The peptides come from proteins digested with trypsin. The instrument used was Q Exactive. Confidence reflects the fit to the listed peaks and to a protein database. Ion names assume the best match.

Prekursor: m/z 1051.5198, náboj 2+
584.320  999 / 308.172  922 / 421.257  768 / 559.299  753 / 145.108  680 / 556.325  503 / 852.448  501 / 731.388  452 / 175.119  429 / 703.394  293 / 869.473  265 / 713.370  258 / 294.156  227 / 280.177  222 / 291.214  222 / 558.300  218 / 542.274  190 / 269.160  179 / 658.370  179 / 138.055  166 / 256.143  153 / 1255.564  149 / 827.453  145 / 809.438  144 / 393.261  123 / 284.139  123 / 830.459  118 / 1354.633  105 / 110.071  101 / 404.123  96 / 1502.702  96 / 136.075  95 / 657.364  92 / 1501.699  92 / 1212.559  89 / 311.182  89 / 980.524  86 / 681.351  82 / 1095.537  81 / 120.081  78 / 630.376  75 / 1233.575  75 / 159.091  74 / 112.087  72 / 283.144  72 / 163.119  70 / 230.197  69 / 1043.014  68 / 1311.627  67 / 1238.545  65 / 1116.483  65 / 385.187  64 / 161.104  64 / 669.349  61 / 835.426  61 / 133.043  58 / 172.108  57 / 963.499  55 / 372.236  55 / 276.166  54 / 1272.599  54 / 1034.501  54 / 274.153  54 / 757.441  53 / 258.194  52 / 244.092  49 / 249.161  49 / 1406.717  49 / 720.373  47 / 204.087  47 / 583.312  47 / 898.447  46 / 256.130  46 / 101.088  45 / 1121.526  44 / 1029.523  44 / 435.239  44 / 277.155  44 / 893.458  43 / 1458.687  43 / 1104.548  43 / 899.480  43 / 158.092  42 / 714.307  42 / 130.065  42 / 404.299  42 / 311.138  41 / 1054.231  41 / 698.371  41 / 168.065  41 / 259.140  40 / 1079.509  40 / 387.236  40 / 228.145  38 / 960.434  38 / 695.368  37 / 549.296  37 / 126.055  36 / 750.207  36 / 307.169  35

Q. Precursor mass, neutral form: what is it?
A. The calculation (m/z − 1.00728) × 2 returns 2101.025 Da.

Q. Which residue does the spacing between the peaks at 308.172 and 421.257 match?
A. A gap of 113.085 fits leucine or isoleucine (L/I), residue mass 113.084.

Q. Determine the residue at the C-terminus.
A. Arginine, R.

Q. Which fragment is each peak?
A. b3 584.320 | b1 308.172 | b2 421.257 | y4 559.299 | tag ion 145.108 | a3 556.325 | y7-17 852.448 | b4 731.388 | y1 175.119 | a4 703.394 | y7 869.473 | a1 280.177 | y4-17 542.274 | internal-PW-28 256.143 | y10-17 1255.564 | a2 393.261 | internal-PW 284.139 | b5 830.459 | y11-17 1354.633 | internal-C[Carbamidomethyl]NE 404.123 | y12-17 13C 1502.702 | immonium Y 136.075 | y12-17 1501.699 | internal-PGR 311.182 | y9-17 1095.537 | immonium F 120.081 | b8 1233.575 | immonium W 159.091 | immonium R-17 112.087 | internal-YF-28 283.144 | p-17^2 1043.014 | internal-PWT 385.187 | immonium C(cam) 133.043 | y2 276.166 | y10 1272.599 | internal-NE 244.092 | internal-LY-28 249.161 | y7^2 435.239 | internal-LY 277.155 | y1-17 158.092 | internal-YF 311.138 | y5-17 698.371 | y2-17 259.140

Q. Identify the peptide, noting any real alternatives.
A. [iTRAQ4plex]-YLYFVC[Carbamidomethyl]NEPGRPWTR
Match probability: 99%

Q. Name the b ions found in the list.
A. b1, b2, b3, b4, b5 and b8.